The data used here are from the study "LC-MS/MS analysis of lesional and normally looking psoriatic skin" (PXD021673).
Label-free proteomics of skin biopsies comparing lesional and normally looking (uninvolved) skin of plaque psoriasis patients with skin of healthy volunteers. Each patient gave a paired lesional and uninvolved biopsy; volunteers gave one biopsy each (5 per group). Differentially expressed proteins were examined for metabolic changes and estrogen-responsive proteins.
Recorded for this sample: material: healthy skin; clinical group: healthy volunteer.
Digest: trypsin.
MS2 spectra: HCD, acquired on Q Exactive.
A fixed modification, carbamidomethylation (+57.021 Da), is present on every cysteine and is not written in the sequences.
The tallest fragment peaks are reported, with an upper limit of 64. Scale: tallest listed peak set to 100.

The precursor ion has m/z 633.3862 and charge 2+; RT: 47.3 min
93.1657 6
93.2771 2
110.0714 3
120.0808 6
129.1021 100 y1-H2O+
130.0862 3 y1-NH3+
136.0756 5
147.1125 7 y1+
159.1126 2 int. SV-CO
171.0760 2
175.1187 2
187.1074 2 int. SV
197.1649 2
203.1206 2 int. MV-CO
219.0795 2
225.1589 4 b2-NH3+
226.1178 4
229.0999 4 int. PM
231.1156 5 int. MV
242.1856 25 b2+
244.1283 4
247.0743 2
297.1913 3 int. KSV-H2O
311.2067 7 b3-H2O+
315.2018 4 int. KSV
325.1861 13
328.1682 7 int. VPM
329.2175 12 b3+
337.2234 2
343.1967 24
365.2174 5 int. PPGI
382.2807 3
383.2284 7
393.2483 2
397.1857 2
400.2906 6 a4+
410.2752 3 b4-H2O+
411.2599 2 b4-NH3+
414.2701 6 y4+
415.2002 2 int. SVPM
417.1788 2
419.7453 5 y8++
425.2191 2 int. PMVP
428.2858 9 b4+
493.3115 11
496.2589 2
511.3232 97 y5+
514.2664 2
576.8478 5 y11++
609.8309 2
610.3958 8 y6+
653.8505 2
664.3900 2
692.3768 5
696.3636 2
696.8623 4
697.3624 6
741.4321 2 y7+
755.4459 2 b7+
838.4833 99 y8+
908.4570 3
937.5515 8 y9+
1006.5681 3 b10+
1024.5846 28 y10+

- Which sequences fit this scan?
  LKSVPMVPPGIK
Conf.: 0.99
Next best: nothing close

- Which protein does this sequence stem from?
  Lumican (LUM, P51884), residues 58 to 69.

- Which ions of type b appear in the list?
  b2, b3, b4, b7 and b10.

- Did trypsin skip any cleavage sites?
  The peptide has 1, after K2.

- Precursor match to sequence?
  m/z (calc) = 633.3861; error = +0.1 ppm.